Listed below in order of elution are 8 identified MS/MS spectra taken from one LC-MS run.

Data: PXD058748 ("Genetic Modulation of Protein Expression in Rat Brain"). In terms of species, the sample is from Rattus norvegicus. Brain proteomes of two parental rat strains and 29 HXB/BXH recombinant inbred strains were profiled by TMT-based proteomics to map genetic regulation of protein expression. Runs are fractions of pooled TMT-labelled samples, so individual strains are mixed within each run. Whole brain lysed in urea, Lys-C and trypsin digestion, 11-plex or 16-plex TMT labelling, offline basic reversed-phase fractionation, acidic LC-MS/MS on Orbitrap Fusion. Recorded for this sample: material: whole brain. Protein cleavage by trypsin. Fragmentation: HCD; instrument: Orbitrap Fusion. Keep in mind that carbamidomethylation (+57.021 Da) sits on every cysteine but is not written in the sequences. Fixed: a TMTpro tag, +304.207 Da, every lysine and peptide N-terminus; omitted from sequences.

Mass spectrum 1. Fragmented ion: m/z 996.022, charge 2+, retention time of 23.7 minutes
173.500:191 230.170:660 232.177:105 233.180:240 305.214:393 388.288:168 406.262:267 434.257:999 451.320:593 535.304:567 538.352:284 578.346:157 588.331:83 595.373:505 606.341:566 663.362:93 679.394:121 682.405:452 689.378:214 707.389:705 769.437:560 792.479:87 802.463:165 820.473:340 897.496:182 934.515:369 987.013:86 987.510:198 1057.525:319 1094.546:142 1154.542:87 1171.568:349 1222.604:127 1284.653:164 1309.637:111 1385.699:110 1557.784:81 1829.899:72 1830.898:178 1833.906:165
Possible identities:
#1 ETATLNCQSSGSK: 90%
Calculated monoisotopic mass: 1990.0287 Da
Peak annotations: cleaved tag = 305.214, a1 = 406.262, b1 = 434.257, y1 = 451.320, b2 = 535.304, y2 = 538.352, a3 = 578.346, b3-H2O = 588.331, y3 = 595.373, b3 = 606.341, a4 = 679.394, y4 = 682.405, b4-H2O = 689.378, b4 = 707.389, y5 = 769.437, a5 = 792.479, b5-H2O = 802.463, b5 = 820.473, y6 = 897.496, b6 = 934.515, parent-H2O++ = 987.013, parent-NH3++ = 987.510, y7 = 1057.525, b7 = 1094.546, y8-NH3 = 1154.542, y8 = 1171.568, b8 = 1222.604, y9 = 1284.653, b9 = 1309.637, y10 = 1385.699, y12 = 1557.784

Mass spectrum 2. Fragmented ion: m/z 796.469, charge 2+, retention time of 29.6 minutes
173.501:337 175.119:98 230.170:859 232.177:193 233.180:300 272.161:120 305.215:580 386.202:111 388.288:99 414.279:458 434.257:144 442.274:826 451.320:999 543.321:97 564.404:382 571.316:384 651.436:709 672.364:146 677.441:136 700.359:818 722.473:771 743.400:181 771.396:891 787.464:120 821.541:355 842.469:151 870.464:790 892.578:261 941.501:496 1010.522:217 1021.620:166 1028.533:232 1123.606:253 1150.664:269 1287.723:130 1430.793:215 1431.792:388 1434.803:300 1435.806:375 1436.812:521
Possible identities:
#1 HEEAVASLK: 99%
Calculated monoisotopic mass: 1590.9227 Da | Species: Rattus norvegicus
Peak annotations: ASL internal = 272.161, cleaved tag = 305.215, b4++ = 386.202, a1 = 414.279, b1 = 442.274, y1 = 451.320, a2 = 543.321, y2 = 564.404, b2 = 571.316, y3 = 651.436, a3 = 672.364, b3 = 700.359, y4 = 722.473, a4 = 743.400, b4 = 771.396, parent-H2O++ = 787.464, y5 = 821.541, a5 = 842.469, b5 = 870.464, y6 = 892.578, b6 = 941.501, b7-H2O = 1010.522, y7 = 1021.620, b7 = 1028.533, b8-H2O = 1123.606, y8 = 1150.664

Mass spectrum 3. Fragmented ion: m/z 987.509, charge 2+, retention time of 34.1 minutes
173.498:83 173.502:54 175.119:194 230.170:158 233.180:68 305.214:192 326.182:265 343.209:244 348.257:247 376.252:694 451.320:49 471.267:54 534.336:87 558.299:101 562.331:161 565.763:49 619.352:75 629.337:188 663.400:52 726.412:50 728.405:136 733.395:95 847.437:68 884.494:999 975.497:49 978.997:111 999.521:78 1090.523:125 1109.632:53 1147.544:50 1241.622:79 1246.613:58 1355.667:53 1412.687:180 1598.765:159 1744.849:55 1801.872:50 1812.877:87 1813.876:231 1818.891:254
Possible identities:
#1 AWGNNQDGVVASQPAR: 99%
Calculated monoisotopic mass: 1973.0040 Da | Species: Rattus norvegicus
Peak annotations: y1 = 175.119, cleaved tag = 305.214, y3-NH3 = 326.182, y3 = 343.209, a1 = 348.257, b1 = 376.252, y4 = 471.267, a2 = 534.336, y5 = 558.299, b2 = 562.331, b3 = 619.352, y6 = 629.337, y7 = 728.405, b4 = 733.395, b5 = 847.437, y9 = 884.494, b6 = 975.497, parent-NH3++ = 978.997, y10 = 999.521, b7 = 1090.523, b8 = 1147.544, y12 = 1241.622, b9 = 1246.613, y13 = 1355.667, y14 = 1412.687, y15 = 1598.765

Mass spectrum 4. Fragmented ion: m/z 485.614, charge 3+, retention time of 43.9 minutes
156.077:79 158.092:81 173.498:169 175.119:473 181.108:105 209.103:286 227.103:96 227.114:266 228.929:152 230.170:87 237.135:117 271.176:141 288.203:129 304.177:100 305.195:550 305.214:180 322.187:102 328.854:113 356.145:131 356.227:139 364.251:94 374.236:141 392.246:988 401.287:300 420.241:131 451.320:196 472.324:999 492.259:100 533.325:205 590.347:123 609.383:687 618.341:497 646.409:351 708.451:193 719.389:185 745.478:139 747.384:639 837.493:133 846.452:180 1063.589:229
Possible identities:
#1 SPEEVHALLR: 99%
Calculated monoisotopic mass: 1453.8214 Da | Species: Rattus norvegicus
Peak annotations: y1-NH3 = 158.092, y1 = 175.119, HA-CO internal = 181.108, HA internal = 209.103, PE internal = 227.103, VH internal = 237.135, y2-NH3 = 271.176, y2 = 288.203, y5++ = 305.195, cleaved tag = 305.214, HAL internal = 322.187, PEE internal = 356.145, a1 = 364.251, b1 = 392.246, y3 = 401.287, y4 = 472.324, b6++ = 492.259, a3 = 590.347, y5 = 609.383, b3 = 618.341, y6 = 708.451, a4 = 719.389, b4 = 747.384, y7 = 837.493, b5 = 846.452, y9 = 1063.589

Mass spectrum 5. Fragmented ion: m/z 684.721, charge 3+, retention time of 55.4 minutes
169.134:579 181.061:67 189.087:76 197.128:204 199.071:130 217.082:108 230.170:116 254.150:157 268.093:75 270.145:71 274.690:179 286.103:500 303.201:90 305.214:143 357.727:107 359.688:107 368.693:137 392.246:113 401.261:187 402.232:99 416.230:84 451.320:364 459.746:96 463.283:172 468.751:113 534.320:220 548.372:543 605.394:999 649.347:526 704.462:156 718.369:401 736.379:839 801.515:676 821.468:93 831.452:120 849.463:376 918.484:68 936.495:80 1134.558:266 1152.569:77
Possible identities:
#1 SAADSISESVPVGPK: 99%
Calculated monoisotopic mass: 2051.1396 Da | Species: Rattus norvegicus
Peak annotations: VP-CO internal = 169.134, SE-CO internal = 189.087, VP internal = 197.128, SE-H2O internal = 199.071, SE internal = 217.082, PVG internal = 254.150, y2++ = 274.690, y3++ = 303.201, cleaved tag = 305.214, b1 = 392.246, y5++ = 401.261, y1 = 451.320, b2 = 463.283, b3 = 534.320, y2 = 548.372, y3 = 605.394, b4 = 649.347, y4 = 704.462, b5-H2O = 718.369, b5 = 736.379, y5 = 801.515, a6 = 821.468, b6-H2O = 831.452, b6 = 849.463, b7-H2O = 918.484, b7 = 936.495, b9-H2O = 1134.558, b9 = 1152.569

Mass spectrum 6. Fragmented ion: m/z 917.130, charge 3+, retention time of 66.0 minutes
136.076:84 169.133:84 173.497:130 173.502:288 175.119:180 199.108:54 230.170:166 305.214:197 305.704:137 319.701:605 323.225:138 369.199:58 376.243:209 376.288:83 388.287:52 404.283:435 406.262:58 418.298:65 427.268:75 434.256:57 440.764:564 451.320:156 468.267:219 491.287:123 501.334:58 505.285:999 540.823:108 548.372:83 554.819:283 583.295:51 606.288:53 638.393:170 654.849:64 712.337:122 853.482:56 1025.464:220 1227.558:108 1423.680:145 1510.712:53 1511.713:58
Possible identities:
#1 VPHLEEVMSPVTTPTDEDVGHR: 99%
Calculated monoisotopic mass: 2748.3713 Da
Peak annotations: y1 = 175.119, TP internal = 199.108, cleaved tag = 305.214, b3++ = 319.701, y3 = 369.199, b4++ = 376.243, a1 = 376.288, b1 = 404.283, b5++ = 440.764, y4 = 468.267, b2 = 501.334, b6++ = 505.285, b7++ = 554.819, y5 = 583.295, PHLEE internal = 606.288, b3 = 638.393, b9-H2O++ = 654.849, y6 = 712.337, y9 = 1025.464, y11 = 1227.558, y13 = 1423.680, y14 = 1510.712, y14 M+1 = 1511.713

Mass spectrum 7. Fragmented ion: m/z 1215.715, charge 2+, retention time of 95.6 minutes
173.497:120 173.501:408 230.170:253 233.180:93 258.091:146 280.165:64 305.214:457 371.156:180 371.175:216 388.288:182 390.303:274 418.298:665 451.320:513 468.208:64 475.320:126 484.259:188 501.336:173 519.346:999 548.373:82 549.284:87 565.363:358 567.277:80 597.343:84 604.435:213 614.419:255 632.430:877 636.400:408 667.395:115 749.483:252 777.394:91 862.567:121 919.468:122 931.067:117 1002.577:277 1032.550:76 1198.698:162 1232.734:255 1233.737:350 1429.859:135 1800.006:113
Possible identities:
#1 LTLPSGEPVPCLLLANK: 99%
Calculated monoisotopic mass: 2429.4213 Da
Peak annotations: PC internal = 258.091, cleaved tag = 305.214, PSGE internal = 371.156, PCL internal = 371.175, a1 = 390.303, b1 = 418.298, y1 = 451.320, PSGEP internal = 468.208, PCLL internal = 484.259, b2-H2O = 501.336, b2 = 519.346, y2 = 565.363, PSGEPV internal = 567.277, PCLLL internal = 597.343, a3 = 604.435, b3-H2O = 614.419, b3 = 632.430, y3 = 636.400, y4 = 749.483, y5 = 862.567, b7 = 1002.577, b9 = 1198.698, y8 = 1232.734, y8 M+1 = 1233.737

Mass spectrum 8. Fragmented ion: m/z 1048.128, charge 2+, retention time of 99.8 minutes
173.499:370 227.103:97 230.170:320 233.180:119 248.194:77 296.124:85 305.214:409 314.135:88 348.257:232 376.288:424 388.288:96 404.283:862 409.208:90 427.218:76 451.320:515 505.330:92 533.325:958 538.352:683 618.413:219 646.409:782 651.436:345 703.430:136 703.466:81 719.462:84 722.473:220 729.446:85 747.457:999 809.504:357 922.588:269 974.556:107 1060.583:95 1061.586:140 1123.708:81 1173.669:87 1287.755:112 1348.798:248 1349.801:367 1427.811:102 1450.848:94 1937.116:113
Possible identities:
#1 VEITPESILSALSK: 99%
Calculated monoisotopic mass: 2094.2433 Da
Peak annotations: PE internal = 227.103, PES-H2O internal = 296.124, cleaved tag = 305.214, PES internal = 314.135, a1 = 376.288, b1 = 404.283, PESI internal = 427.218, y1 = 451.320, a2 = 505.330, b2 = 533.325, y2 = 538.352, a3 = 618.413, b3 = 646.409, y3 = 651.436, a4 = 719.462, y4 = 722.473, b4-H2O = 729.446, b4 = 747.457, y5 = 809.504, y6 = 922.588, b7 = 1060.583, b8 = 1173.669, y10 = 1348.798, y10 M+1 = 1349.801